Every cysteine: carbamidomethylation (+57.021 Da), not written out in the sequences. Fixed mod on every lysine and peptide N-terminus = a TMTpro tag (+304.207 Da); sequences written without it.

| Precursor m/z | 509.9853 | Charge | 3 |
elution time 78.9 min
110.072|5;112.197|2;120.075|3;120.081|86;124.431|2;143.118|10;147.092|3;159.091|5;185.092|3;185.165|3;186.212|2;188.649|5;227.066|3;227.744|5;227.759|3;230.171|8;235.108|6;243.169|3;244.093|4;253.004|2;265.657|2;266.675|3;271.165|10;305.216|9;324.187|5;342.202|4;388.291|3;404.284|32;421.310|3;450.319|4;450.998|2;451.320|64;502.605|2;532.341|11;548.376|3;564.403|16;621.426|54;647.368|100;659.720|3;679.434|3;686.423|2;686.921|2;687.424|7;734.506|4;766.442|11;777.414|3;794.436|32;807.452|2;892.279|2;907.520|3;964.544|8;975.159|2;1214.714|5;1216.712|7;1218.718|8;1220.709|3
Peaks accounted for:
451.320  y_1
564.403  y_2
621.426  y_3
734.506  y_4
404.284  b_1
532.341  b_2
647.368  b_3
794.436  b_4
907.520  b_5
964.544  b_6
777.414  b_4-NH3
766.442  a_4
244.093  int(QD)
120.081  F immonium
305.216  intact tag
Likeliest peptide: VQDFLGLK
Confidence: 0.50
Next best: VQDFLGIK, probability 0.50
I/L variants: identical fragment masses.

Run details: The sample analysed here came from Homo sapiens. Sample conditions: material: cells. Digestion of the proteins employed trypsin. Method used for fragmentation: HCD.